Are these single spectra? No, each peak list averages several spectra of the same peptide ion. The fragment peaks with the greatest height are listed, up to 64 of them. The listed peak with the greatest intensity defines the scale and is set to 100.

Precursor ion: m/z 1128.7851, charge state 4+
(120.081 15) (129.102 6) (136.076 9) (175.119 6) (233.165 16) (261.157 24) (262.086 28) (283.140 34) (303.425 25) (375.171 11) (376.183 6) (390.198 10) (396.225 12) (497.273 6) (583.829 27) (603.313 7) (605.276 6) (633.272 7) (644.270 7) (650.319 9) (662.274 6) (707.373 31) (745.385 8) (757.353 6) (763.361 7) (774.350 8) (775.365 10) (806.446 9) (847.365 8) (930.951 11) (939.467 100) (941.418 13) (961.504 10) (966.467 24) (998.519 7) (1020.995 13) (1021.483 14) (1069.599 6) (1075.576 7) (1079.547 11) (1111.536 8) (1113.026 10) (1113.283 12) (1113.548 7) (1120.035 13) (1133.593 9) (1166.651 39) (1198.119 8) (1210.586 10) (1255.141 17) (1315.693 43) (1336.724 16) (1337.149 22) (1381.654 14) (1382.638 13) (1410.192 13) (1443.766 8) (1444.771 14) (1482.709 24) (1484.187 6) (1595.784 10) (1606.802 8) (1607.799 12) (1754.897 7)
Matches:
  FLDQVAAKDAGDDEAM[+15.9949]FYDEDYVTALEHGLPPTAGLGIGIDR (0.90)
Modifications: oxidation on M16 | Calculated mass: 4511.1115 Da | Bond coverage: 11 of 41 | Protein match: Lysine--tRNA ligase (lysS, P0A8N3) | Protein positions: 440-481 | Order taken from the database: F1-L2, Q4-V5, K8-M16, F17-Y18, D19-D21, Y22-H28, G29-L30, P32-D41
Marked peaks:
mz,ion
120.081,imm F
136.076,imm Y
175.119,y1
233.165,a2
261.157,b2
376.183,b3
497.273,internal PTAGLG
583.829,y12^2+
603.313,b5
745.385,b7
847.365,b16^2+
1069.599,y11
1075.576,y21^2+
1166.651,y12
1255.141,y24^2+
1336.724,y14
1410.192,y26^2+

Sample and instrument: The biological material was derived from Escherichia coli. Peptide fragmentation: HCD.